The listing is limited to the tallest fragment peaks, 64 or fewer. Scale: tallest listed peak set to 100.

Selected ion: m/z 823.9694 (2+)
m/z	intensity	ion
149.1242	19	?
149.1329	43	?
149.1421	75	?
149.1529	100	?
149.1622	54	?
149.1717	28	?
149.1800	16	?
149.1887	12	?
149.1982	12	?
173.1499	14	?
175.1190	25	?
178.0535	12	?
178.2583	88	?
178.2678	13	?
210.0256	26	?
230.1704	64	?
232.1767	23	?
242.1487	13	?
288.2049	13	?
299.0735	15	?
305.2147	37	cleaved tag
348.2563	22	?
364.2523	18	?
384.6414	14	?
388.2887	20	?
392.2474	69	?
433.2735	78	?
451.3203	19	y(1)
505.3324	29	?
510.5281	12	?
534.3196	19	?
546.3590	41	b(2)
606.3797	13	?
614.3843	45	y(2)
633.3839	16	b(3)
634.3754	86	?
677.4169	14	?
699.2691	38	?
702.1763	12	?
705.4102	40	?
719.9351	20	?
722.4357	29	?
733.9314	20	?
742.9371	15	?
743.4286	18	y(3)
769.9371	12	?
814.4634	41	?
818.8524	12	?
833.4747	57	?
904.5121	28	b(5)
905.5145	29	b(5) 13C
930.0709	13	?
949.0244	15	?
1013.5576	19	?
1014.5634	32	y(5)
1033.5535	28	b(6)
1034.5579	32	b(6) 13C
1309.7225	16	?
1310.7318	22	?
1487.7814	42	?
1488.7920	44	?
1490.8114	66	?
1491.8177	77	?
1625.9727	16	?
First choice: (tmtpro)-IQSDREYK(tmtpro)
Certainty: 40%
Runners-up: (tmtpro)-LQSDREYK(tmtpro) [40%]
Precursor neutral mass: 1645.924 Da

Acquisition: The sample material stems from Mus musculus. Experimental condition: material: heart. Protease: trypsin. How were the spectra acquired? On Orbitrap Fusion Lumos, using HCD.